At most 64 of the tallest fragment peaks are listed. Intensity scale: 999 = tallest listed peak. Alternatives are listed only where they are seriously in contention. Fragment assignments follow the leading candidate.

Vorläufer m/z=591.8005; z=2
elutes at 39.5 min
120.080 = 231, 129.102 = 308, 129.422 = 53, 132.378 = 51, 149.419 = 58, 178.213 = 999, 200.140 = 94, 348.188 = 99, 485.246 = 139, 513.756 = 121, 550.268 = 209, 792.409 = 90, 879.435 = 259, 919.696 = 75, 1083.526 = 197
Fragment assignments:
348.188,y3
550.268,y5
792.409,y6
879.435,y7
513.756,y8²⁺
1083.526,y9
129.102,a2
120.080,immonium F
Best candidate: VGFSK(gg)AMSNK (prob. 99%)
Modified residues: a diglycine remnant of ubiquitin on K5 | Chemical formula: C50H83N15O16S | Theoretical neutral mass: 1181.5863 Da | Cleavages seen: 6 of 9 | Precursor neutral mass: 1181.586 Da | Stretches of unproven order: A6-M7, S8-K10

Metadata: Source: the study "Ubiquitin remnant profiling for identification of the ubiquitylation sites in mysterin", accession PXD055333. The sample under study is from Homo sapiens. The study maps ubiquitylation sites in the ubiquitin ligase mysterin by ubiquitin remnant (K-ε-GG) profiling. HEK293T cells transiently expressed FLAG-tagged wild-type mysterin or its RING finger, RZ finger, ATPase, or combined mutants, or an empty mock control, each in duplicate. Digested with trypsin. Fragmentation by HCD; spectra measured on Orbitrap Fusion Lumos.